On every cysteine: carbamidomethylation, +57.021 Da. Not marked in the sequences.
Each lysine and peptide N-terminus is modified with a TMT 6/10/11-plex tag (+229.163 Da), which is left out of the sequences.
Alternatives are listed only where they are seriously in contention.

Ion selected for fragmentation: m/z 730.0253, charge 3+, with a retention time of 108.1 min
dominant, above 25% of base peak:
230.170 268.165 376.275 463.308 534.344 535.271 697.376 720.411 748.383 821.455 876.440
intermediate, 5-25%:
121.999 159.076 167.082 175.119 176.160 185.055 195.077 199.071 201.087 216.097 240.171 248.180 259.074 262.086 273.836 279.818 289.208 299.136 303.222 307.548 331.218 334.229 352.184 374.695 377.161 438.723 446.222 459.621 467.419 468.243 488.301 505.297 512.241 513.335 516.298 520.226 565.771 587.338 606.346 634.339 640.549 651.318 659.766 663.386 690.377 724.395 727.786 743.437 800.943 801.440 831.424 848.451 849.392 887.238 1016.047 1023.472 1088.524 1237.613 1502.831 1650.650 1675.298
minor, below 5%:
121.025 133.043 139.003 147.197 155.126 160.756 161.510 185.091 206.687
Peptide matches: {"SW(diox)VNQM(ox)ESQTGEASK": 0.90}
Formula: C85[13C]8H148N22[15N]2O34S
Explained intensity: 54%
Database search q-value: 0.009
Measured neutral mass: 2187.054 Da
Peak annotations: 159.076 int TG, 201.087 int EA, 216.097 int SQ, 230.170 whole tag, 289.208 a1, 376.275 y1, 463.308 y2, 534.344 y3, 535.271 b2, 606.346 a3, 634.339 b3, 663.386 y4, 720.411 y5, 748.383 b4, 821.455 y6, 848.451 a5, 876.440 b5, 1023.472 b6, 1088.524 b7-CH4SO

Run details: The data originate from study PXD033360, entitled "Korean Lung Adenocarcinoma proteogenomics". Sample: Homo sapiens. Recorded for this sample: material: lung tissue; clinical group: never-smoker lung adenocarcinoma without EGFR or ALK alteration; extract: tryptic peptides, high-pH reversed-phase fraction, global proteome; fraction: 17. Digest: trypsin. Instrument: Q Exactive; fragmentation: HCD.